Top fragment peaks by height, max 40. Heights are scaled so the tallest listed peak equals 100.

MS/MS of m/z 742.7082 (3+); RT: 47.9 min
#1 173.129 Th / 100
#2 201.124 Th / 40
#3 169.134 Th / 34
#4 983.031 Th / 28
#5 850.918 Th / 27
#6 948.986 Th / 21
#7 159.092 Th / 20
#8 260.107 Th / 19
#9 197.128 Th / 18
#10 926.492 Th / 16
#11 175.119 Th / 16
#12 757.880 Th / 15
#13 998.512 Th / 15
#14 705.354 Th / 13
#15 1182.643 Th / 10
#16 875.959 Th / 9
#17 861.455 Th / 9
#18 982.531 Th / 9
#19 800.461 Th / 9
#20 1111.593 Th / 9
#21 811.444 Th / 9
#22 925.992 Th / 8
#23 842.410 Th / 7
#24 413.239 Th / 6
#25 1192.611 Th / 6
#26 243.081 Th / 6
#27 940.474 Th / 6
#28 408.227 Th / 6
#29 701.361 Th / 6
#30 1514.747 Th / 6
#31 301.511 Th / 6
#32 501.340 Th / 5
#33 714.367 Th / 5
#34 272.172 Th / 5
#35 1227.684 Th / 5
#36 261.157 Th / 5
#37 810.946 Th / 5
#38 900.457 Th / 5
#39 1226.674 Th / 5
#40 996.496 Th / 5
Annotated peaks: Imm-W = 159.092; internal PV-CO = 169.134; a2+ = 173.129; internal PV = 197.128; b2+ = 201.124; y2+ = 261.157; y3+ = 408.227; y6+ = 705.354; y12++ = 714.367; y13++ = 757.880; y14-NH3++ = 842.410; y14++ = 850.918; y7+ = 861.455; y15++ = 900.457; y16-NH3++ = 940.474; y16++ = 948.986; y8+ = 998.512; y9+ = 1111.593; y10+ = 1182.643; y13+ = 1514.747
Peptide candidates:
1. SLEPVWSNMALHRPAEFNK (prob. 99%)
Modified residues: none; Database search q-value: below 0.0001; Neutral mass: 2225.103 Da; Residues whose order the peaks leave open: S1-L2, N8-M9, P14-E16, N18-K19

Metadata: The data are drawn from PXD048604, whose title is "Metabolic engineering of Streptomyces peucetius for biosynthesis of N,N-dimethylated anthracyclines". The biological material was derived from Streptomyces peucetius subsp. caesius. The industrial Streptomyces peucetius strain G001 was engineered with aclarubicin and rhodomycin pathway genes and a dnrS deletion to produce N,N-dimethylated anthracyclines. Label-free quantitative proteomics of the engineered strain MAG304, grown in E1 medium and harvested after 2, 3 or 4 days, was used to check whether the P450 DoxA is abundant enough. The proteins underwent trypsin digestion. Run on Q Exactive HF, fragmented with HCD.